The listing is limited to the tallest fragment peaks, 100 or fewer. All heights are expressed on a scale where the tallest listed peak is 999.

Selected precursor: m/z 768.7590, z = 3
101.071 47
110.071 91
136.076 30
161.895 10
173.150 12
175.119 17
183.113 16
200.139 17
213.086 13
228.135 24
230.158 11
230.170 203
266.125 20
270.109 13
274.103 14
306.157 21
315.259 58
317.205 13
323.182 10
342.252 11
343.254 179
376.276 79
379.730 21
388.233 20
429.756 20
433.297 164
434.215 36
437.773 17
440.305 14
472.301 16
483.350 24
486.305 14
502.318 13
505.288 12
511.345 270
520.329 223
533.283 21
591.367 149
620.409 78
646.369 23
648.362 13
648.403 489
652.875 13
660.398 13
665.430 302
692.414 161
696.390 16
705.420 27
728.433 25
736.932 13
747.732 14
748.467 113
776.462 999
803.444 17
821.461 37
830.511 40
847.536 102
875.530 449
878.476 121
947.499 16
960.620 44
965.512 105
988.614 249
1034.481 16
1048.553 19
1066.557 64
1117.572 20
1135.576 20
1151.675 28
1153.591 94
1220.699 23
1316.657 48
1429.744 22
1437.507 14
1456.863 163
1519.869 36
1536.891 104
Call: [TMT6plex]-IPAHQVLYSTSGETASGK[TMT6plex] (prob. 0.99)
Mods: a TMT 6/10/11-plex tag on the N-terminus and a TMT 6/10/11-plex tag on K18 | Molecular formula: C96[13C]8H168N24[15N]2O32 | Matched intensity: 83% | Bond coverage: 17 of 17 | Species: Canis lupus | Observed mass: 2303.255 Da
Peak assignments: b_5 (776.46), b_4 (648.40), b_6 (875.53), b_3 (511.35), b_7 (988.61), y_3 (520.33), intact tag (230.17), b_1 (343.25), y_2 (433.30), y_5 (692.41), y_4 (591.37), y_7 (878.48), a_5 (748.47), y_8 (965.51), a_6 (847.54), y_10 (1153.59), H immonium (110.07), y_1 (376.28), a_4 (620.41), y_9 (1066.56), a_1 (315.26), y_11 (1316.66), Q immonium (101.07), a_7 (960.62), y_6 (821.46), internal-PAHQ (434.22), Y immonium (136.08), b_8 (1151.68), a_3 (483.35), internal-QV (228.14), b_9-18 (1220.70), internal-PAHQVL (646.37), y_12 (1429.74), internal-PAHQV (533.28), b_5-18(2+) (379.73), internal-PAH (306.16), internal-HQ (266.13), b_6-17(2+) (429.76), y_10-18 (1135.58), y_9-18 (1048.55), internal-QV-28 (200.14), y_6-18 (803.44), y_8-18 (947.50), b_2 (440.31), internal-SGE (274.10), y_3-18 (502.32)

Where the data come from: In terms of species, the sample is from Canis lupus familiaris. Recorded for this sample: strain: MDCK-II. The enzyme used for digestion was trypsin. Mass spectrometer: Orbitrap Fusion Lumos.